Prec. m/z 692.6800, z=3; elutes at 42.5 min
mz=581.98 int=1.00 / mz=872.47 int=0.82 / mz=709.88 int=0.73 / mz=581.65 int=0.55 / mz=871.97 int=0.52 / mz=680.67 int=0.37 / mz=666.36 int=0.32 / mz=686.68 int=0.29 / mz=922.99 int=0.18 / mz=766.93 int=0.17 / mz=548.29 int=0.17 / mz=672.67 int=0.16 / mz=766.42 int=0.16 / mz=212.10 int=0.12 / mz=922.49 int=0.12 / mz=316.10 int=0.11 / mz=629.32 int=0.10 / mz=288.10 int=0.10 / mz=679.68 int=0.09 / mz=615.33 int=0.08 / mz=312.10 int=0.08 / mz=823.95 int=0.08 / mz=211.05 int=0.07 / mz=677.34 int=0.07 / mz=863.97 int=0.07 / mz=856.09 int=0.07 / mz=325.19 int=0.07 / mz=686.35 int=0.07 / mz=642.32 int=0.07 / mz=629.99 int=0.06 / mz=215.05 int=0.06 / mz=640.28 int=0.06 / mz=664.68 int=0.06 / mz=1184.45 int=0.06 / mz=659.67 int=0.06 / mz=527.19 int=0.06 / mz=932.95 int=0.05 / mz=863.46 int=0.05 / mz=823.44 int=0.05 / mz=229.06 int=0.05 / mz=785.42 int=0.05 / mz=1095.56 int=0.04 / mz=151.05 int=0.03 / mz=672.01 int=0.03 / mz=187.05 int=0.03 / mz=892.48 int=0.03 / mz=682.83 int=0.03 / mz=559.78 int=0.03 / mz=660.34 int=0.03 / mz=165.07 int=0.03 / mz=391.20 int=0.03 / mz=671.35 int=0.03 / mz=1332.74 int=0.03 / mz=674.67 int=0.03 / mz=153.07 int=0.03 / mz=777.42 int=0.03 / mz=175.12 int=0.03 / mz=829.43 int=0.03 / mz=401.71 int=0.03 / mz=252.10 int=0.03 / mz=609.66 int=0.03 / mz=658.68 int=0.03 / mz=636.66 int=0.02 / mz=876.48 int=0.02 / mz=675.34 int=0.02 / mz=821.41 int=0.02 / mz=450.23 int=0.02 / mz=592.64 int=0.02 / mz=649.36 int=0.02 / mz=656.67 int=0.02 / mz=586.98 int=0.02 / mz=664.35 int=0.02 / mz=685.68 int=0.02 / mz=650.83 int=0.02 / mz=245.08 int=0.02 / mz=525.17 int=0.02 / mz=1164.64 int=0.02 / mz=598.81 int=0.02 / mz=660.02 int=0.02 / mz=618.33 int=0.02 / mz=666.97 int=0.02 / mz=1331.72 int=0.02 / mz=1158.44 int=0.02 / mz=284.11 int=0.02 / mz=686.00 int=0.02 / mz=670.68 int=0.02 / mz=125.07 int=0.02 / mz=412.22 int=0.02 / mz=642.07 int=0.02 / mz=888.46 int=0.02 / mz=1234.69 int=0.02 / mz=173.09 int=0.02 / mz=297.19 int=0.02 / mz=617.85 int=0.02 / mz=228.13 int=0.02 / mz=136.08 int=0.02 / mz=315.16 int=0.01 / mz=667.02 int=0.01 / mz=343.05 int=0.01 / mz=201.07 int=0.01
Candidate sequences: {"C[Carbamidomethyl]ATPN[Deamidated]ISPATSVVQHSHLR": "98%"}
Mods: carbamidomethylation on C1 and deamidation on N5 | Molecular formula: C87H142N28O29S | Precursor mass error: -1.8 ppm | Explained intensity: 48% | Bonds covered: 11 of 18 | From protein: BTB/POZ domain-containing protein KCTD3 (KCTD3, Q9Y597) | Position in protein: 606-624 | Taxon: Homo sapiens | Order not fixed by the main ion series: C1-A2, A9-V12, H15-L18
Peak assignments:
* 175.12 = y1
* 325.19 = y5++
* 527.19 = b5-H2O
* 581.98 = y16+++
* 617.85 = y11++
* 640.28 = b6-H2O
* 649.36 = y5
* 666.36 = y12++
* 686.68 = precursor-H2O+++
* 709.88 = y13++
* 766.42 = y14++
* 766.93 = y14++ M+1
* 777.42 = y6
* 823.95 = y15++
* 863.46 = y16-H2O++
* 863.97 = y16-NH3++
* 872.47 = y16++
* 876.48 = y7
* 922.99 = y17++
* 1234.69 = y11
* 1331.72 = y12

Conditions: Sample: Homo sapiens. Digestion enzyme: trypsin. Precursor fragmentation: HCD.